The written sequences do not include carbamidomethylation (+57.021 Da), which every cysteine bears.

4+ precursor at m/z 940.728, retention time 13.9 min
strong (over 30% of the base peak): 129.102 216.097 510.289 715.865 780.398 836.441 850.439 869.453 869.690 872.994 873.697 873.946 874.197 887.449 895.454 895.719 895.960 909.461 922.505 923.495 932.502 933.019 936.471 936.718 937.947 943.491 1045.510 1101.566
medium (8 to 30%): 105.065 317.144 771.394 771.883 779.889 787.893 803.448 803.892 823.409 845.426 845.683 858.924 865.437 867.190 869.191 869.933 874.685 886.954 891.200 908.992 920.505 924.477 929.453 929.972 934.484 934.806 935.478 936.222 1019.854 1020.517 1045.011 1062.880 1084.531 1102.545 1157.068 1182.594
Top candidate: SQTEEKAQGKSQKQITIPSQEQEHSQKAN[Deamidated]KISY (45%); alternatively SQTEEKAQGKSQKQITIPSQEQ[Deamidated]EHSQKANKISY (10%); alternatively SQTEEKAQGKSQKQITIPSQ[Deamidated]EQEHSQKANKISY (10%); alternatively SQTEEKAQGKSQKQITIPSQEQEHSQ[Deamidated]KANKISY (10%)
From protein: Semenogelin-1 (SEMG1, P04279)
Location: 316-348
Assigned peaks (top candidate): 216.097 [b2]; 317.144 [b3]; 510.289 [y4]; 715.865 [b13^2+]; 779.889 [b14^2+]; 780.398 [b14^2+ 13C]; 836.441 [b15^2+]; 886.954 [b16^2+]; 887.449 [b16^2+ 13C]; 934.484 [y24^3+]; 935.478 [y8-NH3]; 936.222 [p-H2O^4+]; 936.471 [p-NH3^4+]; 936.718 [p-NH3^4+ 13C]; 937.947 [y16^2+]; 943.491 [b17^2+]; 1019.854 [y27^3+]; 1045.011 [y18^2+]; 1045.510 [y18^2+ 13C]; 1101.566 [y19^2+]; 1157.068 [y20-NH3^2+]

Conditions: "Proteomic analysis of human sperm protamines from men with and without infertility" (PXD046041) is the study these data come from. In terms of species, the sample is from Homo sapiens. Sample conditions: material: sperm; extract: acid-extracted protamines, gel bands of protamine 1 and 2. Digested with chymotrypsin. The peptides were measured on Orbitrap Fusion Lumos.